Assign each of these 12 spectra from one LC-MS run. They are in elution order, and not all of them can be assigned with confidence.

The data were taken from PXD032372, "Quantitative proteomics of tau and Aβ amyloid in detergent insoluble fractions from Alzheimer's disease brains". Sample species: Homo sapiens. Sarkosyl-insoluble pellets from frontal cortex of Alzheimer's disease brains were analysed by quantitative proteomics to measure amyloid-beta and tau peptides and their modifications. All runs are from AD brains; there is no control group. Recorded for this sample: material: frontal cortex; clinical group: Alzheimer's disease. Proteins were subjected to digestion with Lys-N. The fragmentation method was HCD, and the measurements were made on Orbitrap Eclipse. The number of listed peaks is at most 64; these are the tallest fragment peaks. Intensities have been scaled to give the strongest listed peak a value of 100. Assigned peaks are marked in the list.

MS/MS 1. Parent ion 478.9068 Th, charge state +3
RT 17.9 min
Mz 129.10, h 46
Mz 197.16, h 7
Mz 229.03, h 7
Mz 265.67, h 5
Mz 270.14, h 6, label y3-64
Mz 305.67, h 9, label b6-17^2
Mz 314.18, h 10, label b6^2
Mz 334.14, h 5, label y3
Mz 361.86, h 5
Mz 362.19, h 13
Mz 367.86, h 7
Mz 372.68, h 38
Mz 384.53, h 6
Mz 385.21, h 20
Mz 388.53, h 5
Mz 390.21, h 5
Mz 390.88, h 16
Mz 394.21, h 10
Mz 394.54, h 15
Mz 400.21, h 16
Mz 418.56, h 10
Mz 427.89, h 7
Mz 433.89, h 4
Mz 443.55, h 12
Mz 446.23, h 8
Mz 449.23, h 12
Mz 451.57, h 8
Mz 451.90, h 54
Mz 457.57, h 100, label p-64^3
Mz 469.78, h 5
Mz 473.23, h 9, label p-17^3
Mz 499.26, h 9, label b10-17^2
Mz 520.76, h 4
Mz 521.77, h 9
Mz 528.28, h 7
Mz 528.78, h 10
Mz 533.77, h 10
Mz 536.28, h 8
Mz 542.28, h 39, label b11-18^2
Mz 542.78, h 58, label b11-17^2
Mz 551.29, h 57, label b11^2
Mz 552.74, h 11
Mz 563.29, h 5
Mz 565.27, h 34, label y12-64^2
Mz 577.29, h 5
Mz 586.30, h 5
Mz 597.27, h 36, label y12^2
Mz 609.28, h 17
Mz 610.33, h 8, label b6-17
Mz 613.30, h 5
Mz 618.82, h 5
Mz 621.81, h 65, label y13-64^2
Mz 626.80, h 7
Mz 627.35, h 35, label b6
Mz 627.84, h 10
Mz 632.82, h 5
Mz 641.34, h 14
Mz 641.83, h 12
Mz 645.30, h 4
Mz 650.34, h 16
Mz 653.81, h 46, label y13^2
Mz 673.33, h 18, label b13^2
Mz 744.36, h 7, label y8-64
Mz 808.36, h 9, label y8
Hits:
  KLGGRDSRSGSPM(+15.99)A (prob. 0.90)
Mods: oxidation on M13
Explained intensity: 52%
Cleavages seen: 5 of 13
Species: Homo sapiens

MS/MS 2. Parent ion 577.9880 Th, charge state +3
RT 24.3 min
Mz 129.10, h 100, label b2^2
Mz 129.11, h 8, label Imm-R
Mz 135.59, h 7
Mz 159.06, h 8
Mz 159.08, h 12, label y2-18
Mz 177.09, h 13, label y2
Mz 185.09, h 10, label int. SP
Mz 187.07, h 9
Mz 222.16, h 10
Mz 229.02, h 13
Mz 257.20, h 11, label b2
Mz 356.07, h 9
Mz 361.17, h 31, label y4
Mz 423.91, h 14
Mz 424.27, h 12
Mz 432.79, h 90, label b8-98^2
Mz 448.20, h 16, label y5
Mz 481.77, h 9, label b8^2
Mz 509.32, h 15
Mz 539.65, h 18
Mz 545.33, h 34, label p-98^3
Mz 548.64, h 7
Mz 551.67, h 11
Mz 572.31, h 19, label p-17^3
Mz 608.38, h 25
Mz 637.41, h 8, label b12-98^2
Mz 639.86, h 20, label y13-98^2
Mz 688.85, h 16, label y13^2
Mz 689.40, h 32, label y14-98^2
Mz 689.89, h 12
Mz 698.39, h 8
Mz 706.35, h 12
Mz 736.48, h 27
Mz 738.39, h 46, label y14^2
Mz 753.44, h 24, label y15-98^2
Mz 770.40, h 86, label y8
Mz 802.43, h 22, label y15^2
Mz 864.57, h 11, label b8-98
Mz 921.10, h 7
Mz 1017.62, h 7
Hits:
  KKVAVVRT(+79.97)PPKSPSSA (prob. 0.75)
  anything else (prob. 0.25)

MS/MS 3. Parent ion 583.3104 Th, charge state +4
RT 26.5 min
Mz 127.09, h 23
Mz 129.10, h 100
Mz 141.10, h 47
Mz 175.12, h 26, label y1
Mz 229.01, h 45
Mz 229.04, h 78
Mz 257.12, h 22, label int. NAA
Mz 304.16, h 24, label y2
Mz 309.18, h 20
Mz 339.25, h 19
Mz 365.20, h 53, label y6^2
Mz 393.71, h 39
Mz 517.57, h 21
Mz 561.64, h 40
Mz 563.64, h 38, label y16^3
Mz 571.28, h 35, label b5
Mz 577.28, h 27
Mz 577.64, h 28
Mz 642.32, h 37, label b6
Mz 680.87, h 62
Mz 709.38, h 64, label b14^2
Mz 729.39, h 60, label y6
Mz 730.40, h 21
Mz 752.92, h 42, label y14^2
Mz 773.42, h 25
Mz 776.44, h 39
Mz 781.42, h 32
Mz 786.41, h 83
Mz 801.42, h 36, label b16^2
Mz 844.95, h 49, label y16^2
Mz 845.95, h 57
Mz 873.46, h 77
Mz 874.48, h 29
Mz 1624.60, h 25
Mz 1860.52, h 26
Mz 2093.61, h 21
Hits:
  KE(+57.02)NAAAPSPVRAPAPSPAKEER (prob. 0.35)
  anything else (prob. 0.65)

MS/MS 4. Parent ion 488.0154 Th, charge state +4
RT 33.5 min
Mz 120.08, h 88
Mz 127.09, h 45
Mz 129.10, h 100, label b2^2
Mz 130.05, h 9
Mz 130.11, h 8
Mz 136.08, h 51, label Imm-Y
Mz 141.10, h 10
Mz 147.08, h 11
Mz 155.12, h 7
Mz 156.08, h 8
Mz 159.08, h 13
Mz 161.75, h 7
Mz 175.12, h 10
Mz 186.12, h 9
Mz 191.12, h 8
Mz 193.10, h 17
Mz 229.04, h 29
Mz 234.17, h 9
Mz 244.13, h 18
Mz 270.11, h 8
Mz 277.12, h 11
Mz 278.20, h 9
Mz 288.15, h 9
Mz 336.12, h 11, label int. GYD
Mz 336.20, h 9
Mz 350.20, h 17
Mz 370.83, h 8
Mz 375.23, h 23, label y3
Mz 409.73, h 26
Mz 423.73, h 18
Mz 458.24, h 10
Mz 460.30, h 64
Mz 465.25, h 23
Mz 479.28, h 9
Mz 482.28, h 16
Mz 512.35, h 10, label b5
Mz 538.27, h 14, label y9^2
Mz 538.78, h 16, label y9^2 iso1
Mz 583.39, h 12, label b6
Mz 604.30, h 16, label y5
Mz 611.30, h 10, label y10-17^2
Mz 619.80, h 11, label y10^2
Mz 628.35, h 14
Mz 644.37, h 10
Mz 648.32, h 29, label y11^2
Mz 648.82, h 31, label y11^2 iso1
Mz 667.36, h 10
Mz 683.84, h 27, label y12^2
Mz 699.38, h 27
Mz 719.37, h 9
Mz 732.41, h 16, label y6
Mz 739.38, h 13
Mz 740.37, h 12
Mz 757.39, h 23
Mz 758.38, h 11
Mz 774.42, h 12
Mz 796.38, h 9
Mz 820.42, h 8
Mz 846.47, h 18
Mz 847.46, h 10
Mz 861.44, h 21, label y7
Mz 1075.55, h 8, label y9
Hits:
  KKALAAAGYDVEKNN(+0.98)SRI (prob. 0.65)
  KKALAAAGYDVEKN(+0.98)NSRI (prob. 0.35)

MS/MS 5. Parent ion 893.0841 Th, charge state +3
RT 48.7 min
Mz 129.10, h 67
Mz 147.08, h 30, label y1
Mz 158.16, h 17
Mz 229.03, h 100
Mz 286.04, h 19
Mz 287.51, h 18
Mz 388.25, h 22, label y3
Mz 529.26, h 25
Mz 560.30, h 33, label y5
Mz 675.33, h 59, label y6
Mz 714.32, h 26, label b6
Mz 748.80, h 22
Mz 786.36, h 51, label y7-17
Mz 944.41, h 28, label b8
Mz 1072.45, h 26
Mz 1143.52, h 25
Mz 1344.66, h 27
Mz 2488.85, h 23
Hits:
  KEPAQC(+57.02)TEQATVDTNSLQN(+0.98)GDKLQ at M+1 (prob. 0.90)
Mods: carbamidomethylation on C6 and deamidation on N19
Explained intensity: 40%
Cleavages seen: 6 of 23
Species: Homo sapiens

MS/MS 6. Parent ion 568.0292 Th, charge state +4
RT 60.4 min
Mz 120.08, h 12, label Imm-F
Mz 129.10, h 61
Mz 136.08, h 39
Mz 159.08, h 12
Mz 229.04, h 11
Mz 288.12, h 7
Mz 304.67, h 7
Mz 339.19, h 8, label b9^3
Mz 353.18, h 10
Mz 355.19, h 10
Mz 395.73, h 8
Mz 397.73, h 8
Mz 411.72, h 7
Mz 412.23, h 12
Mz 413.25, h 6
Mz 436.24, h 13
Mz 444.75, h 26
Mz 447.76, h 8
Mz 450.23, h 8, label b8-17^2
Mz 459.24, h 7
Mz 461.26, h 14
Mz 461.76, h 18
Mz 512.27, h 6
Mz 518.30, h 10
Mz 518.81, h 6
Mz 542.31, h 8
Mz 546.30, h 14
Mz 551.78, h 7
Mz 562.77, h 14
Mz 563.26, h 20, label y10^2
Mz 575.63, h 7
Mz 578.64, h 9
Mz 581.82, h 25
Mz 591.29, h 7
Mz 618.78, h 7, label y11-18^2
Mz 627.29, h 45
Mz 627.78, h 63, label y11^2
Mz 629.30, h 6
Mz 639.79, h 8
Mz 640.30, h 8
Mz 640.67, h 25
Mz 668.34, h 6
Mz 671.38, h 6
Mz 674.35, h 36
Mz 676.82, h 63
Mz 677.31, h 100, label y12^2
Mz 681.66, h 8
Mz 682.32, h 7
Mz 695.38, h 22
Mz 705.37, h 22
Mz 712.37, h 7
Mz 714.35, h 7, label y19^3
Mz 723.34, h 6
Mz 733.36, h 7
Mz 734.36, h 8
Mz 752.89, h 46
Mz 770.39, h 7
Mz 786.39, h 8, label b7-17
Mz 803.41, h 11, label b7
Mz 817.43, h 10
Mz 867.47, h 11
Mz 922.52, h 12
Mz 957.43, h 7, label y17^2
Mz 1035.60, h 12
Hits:
  KVKEGM(+15.99)NIVEAMERFGSRN(+0.98)G (prob. 0.60)
  KVKEGM(+15.99)N(+0.98)IVEAMERFGSRNG (prob. 0.20)
  anything else (prob. 0.20)
Species: Homo sapiens

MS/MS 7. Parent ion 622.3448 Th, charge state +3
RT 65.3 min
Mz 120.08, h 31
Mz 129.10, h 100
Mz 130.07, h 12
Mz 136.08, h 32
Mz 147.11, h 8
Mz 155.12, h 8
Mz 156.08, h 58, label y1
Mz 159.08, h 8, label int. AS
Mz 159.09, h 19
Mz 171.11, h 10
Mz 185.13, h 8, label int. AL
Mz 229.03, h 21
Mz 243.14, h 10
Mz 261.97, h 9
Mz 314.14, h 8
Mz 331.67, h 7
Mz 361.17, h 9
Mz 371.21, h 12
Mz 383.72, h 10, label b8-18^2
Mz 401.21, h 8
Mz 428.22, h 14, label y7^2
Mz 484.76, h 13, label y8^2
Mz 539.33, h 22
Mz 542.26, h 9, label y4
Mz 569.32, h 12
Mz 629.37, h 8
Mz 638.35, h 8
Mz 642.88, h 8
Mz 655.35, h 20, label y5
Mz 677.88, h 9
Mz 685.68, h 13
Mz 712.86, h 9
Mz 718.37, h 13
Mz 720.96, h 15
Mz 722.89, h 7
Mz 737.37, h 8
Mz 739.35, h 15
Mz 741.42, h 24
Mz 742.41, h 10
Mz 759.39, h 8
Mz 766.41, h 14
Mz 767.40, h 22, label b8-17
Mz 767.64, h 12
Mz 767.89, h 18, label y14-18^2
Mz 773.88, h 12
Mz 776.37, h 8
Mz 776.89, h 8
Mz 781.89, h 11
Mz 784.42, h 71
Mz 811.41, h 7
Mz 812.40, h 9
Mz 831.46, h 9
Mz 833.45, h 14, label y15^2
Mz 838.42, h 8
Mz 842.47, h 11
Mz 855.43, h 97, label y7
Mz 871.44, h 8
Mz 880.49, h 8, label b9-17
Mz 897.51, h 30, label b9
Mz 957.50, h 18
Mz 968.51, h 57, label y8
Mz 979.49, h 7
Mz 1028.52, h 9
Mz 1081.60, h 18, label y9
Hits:
  KALQGASQIIAEIRETH (prob. 0.90)
Mods: none
Explained intensity: 36%
Cleavages seen: 7 of 16
Species: Homo sapiens

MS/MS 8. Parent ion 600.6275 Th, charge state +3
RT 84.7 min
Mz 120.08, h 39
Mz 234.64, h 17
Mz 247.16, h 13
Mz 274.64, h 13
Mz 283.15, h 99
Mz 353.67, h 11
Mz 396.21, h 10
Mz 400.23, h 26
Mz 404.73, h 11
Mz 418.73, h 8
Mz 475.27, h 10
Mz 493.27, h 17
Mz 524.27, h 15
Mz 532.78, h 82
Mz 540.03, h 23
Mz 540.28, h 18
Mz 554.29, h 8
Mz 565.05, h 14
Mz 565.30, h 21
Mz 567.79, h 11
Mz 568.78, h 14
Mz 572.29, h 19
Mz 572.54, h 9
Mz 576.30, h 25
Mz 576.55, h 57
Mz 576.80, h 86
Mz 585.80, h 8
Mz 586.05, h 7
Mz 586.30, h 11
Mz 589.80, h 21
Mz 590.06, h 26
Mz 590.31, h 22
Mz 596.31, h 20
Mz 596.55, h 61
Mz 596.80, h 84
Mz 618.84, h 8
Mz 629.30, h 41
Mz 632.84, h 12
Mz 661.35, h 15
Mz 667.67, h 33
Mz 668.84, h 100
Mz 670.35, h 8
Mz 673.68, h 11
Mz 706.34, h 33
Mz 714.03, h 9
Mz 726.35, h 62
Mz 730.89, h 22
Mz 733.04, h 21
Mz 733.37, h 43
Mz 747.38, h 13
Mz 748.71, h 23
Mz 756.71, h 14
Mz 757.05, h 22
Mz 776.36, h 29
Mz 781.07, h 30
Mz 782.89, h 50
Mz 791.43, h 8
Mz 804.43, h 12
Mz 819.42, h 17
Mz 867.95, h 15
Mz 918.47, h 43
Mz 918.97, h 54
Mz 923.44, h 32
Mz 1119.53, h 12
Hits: no peptide assigned

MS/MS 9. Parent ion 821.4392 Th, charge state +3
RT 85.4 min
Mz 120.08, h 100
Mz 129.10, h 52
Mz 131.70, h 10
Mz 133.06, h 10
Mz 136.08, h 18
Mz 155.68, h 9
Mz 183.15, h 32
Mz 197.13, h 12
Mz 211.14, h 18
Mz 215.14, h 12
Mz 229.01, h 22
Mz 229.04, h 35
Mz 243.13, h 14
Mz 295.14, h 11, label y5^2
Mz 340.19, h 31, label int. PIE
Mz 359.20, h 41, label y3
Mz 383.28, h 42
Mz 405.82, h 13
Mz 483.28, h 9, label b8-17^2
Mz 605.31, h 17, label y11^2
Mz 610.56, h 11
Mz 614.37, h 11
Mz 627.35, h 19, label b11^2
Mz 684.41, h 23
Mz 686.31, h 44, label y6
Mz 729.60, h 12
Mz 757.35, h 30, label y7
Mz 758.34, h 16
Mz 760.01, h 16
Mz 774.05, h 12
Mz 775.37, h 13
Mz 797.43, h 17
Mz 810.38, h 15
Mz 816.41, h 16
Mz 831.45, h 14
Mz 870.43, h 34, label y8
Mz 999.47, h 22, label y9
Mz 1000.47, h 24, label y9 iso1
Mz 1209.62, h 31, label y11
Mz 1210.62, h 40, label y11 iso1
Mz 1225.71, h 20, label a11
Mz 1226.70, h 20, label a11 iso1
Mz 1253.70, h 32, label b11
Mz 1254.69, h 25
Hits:
  KPRISWLTN(+0.98)GVPIEIAPDDPSR (prob. 0.90)
Mods: deamidation on N9
Explained intensity: 42%
Cleavages seen: 7 of 21
Species: Homo sapiens

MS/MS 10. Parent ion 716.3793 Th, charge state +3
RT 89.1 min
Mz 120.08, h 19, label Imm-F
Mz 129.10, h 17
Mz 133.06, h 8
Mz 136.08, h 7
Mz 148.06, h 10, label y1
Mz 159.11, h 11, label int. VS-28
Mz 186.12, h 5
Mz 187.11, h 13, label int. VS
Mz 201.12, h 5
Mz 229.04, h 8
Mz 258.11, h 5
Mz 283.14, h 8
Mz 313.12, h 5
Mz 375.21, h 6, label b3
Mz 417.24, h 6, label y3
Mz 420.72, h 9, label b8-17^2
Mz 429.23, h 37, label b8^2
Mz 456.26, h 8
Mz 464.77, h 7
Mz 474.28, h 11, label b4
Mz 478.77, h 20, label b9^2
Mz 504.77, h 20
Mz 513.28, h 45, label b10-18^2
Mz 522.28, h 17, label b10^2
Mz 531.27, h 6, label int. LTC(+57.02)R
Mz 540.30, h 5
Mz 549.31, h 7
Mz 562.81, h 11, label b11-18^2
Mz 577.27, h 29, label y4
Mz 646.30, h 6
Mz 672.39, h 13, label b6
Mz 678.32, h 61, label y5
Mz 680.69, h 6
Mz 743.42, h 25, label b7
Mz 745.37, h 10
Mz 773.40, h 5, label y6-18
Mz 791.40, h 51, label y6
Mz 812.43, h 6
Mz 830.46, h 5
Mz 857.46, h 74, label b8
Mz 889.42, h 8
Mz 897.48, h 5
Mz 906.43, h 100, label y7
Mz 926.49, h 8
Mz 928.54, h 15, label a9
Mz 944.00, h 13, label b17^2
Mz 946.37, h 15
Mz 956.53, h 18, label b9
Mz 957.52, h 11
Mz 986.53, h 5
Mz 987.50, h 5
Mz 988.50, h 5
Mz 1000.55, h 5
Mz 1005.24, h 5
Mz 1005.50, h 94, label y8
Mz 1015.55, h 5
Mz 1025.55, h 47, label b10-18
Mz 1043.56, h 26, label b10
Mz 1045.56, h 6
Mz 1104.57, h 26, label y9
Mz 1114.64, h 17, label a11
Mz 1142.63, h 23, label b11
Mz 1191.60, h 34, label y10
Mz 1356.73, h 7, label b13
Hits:
  AFRVPTANVSVVDLTC(+57.02)RLE (prob. 0.99)
Mods: carbamidomethylation on C16
Explained intensity: 80%
Cleavages seen: 15 of 18
Species: Homo sapiens

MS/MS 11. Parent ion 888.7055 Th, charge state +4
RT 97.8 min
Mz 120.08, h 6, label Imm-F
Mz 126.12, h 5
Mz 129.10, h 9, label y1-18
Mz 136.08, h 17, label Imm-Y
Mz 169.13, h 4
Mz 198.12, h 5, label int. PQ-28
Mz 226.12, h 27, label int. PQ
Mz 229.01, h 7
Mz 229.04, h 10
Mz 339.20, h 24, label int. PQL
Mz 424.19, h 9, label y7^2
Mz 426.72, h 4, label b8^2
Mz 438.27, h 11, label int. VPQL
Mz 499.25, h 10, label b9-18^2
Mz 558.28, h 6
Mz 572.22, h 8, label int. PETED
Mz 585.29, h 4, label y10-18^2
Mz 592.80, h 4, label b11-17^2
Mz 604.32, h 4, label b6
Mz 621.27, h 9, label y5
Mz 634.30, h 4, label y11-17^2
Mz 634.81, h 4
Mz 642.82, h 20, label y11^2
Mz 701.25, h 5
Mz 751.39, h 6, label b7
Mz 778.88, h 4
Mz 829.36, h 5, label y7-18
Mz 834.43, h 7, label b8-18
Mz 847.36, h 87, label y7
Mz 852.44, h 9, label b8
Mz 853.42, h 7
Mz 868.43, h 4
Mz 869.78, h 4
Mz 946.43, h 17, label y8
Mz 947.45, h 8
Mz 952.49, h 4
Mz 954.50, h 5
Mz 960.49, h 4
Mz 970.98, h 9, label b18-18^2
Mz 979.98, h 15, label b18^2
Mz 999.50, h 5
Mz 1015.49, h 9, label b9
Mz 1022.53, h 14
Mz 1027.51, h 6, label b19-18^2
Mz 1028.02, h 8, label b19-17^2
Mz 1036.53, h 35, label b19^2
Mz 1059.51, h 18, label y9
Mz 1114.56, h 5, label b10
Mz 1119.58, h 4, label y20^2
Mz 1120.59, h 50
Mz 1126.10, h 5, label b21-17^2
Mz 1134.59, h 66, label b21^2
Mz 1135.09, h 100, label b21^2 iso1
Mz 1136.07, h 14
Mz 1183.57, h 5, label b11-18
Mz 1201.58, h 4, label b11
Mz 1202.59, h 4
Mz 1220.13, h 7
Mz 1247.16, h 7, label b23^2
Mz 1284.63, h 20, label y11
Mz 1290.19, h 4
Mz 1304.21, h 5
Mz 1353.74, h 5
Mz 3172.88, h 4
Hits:
  RAASAFFTYVSLSQEGRSLPVPQLVPETEDEK (prob. 0.90)
Mods: none
Explained intensity: 77%
Cleavages seen: 14 of 31
Species: Homo sapiens

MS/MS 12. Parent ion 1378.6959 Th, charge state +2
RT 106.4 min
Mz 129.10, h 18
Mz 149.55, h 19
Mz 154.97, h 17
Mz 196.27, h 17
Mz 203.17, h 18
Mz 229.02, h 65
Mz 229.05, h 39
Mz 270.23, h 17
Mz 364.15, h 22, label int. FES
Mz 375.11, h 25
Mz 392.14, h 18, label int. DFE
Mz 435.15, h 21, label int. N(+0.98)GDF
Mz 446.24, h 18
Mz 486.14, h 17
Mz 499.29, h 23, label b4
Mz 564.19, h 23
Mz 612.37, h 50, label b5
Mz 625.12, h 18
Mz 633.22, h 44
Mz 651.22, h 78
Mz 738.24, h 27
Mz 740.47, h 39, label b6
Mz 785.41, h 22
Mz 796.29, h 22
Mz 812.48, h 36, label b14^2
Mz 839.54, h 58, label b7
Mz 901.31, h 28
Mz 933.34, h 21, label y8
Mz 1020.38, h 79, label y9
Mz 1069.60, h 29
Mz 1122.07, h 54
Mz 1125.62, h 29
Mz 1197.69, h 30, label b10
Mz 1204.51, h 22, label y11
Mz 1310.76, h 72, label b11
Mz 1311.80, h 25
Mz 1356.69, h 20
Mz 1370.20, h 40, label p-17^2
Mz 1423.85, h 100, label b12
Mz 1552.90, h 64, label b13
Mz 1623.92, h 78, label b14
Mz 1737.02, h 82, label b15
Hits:
  KQEIIKVTEQLIEAISN(+0.98)GDFESYT (prob. 0.75)
  anything else (prob. 0.25)